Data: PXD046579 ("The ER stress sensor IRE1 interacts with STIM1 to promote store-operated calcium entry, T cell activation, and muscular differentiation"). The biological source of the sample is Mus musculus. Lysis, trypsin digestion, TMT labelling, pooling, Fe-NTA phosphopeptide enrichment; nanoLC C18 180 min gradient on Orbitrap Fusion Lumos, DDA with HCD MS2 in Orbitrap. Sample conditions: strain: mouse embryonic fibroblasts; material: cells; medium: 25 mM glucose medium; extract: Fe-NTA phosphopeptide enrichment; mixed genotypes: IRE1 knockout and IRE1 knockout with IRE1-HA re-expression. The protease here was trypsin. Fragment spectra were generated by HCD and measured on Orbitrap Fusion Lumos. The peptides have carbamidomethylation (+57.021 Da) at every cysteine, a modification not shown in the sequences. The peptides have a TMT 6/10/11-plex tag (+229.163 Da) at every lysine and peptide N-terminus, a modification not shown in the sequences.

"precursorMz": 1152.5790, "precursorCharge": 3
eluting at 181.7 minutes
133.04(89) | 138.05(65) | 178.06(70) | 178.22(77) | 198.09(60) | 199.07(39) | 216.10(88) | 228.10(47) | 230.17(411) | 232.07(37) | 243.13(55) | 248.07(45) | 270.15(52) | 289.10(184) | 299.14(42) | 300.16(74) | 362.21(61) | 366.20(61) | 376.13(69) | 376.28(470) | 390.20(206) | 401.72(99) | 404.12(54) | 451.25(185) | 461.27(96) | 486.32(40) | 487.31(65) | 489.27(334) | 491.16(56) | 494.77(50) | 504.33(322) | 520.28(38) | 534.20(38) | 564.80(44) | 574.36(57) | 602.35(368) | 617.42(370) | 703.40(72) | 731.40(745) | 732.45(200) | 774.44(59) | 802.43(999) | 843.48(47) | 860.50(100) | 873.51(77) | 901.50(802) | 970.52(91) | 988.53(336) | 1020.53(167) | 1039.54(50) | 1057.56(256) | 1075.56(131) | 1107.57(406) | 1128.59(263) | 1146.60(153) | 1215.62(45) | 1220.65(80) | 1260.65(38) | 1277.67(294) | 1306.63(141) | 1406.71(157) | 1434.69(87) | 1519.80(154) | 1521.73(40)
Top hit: CVIEAVSSACQSQTSVLEGLSCQDLQK
Match confidence: almost certain, 99%
Next best: none
Molecular formula: C137[13C]8H245N37[15N]2O51S3
Calculated monoisotopic mass: 3454.7148 Da
Error: +0.1 ppm
Share of listed intensity explained: 90%
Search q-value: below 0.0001
Protein's organism: Mus musculus
Order taken from the database: Q13-V16
Labelled peaks:
133.04(89) (imm. C(cam)) | 138.05(65) (unknown) | 178.06(70) (unknown) | 178.22(77) (unknown) | 198.09(60) (internal-QS-H2O) | 199.07(39) (unknown) | 216.10(88) (internal-QS) | 228.10(47) (unknown) | 230.17(411) (tag ion) | 232.07(37) (internal-AC) | 243.13(55) (internal-IE) | 248.07(45) (internal-SC) | 270.15(52) (unknown) | 289.10(184) (internal-CQ) | 299.14(42) (unknown) | 300.16(74) (internal-EAV) | 362.21(61) (a1) | 366.20(61) (unknown) | 376.13(69) (internal-CQS) | 376.28(470) (y1) | 390.20(206) (b1) | 401.72(99) (unknown) | 404.12(54) (internal-CQD) | 451.25(185) (unknown) | 461.27(96) (a2) | 486.32(40) (y2-H2O) | 487.31(65) (y2-NH3) | 489.27(334) (b2) | 491.16(56) (internal-SCQD) | 494.77(50) (unknown) | 504.33(322) (y2) | 520.28(38) (unknown) | 534.20(38) (unknown) | 564.80(44) (unknown) | 574.36(57) (a3) | 602.35(368) (b3) | 617.42(370) (y3) | 703.40(72) (a4) | 731.40(745) (b4) | 732.45(200) (y4) | 774.44(59) (a5) | 802.43(999) (b5) | 843.48(47) (y5-NH3) | 860.50(100) (y5) | 873.51(77) (a6) | 901.50(802) (b6) | 970.52(91) (b7-H2O) | 988.53(336) (b7) | 1020.53(167) (y6) | 1039.54(50) (unknown) | 1057.56(256) (b8-H2O) | 1075.56(131) (b8) | 1107.57(406) (y7) | 1128.59(263) (b9-H2O) | 1146.60(153) (b9) | 1215.62(45) (unknown) | 1220.65(80) (y8) | 1260.65(38) (y9-NH3) | 1277.67(294) (y9) | 1306.63(141) (b10) | 1406.71(157) (y10) | 1434.69(87) (b11) | 1519.80(154) (y11) | 1521.73(40) (b12)